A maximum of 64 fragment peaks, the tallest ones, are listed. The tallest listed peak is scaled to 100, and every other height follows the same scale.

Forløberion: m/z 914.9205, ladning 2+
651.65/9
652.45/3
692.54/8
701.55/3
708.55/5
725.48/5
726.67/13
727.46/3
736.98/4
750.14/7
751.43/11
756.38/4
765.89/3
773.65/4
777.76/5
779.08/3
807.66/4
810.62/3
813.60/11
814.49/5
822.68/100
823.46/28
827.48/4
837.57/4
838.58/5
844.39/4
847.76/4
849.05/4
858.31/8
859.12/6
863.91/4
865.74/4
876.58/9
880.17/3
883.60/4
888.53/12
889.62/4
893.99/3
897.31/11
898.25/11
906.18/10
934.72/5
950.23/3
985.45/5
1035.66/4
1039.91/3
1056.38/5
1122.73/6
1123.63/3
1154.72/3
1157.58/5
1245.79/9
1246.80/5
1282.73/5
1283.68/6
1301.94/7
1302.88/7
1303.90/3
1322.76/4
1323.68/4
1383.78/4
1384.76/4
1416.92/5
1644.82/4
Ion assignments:
y6 725.48
y7 888.53
y8 1035.66
y10 1282.73
y11 1383.78
y13(2+) 822.68
y14(2+) 858.31
y13-H2O(2+) 813.60
p-H2O(2+) 906.18
y7 isotope 889.62
y11 isotope 1384.76
Top candidate: NAPYTC[Carbamidomethyl]SFYSYATKR
Certainty: very high
Modifications: carbamidomethylation on C6; Chemical formula: C82H117N21O25S; Theoretical neutral mass: 1827.8250 Da; Precursor mass error: +0.8 ppm; Bond coverage: 7 of 14; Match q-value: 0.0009; Protein's organism: Chlamydomonas reinhardtii; Residues whose order the peaks leave open: P3-Y4, C6-S7, S10-R15

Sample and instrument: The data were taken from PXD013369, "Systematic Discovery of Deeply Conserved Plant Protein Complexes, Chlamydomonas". Taxon: Chlamydomonas reinhardtii. Conditions of this sample: run type: fraction series; strain: UTEX 2337 (cell wall-less); material: whole cells; extract: nuclear extract (CelLytic PN kit); method: size exclusion fractionation (BioSep-SEC-s4000), Orbitrap Fusion; fraction: 27. The protease used was trypsin. Fragments were measured at unit resolution, so match them within 0.5 m/z.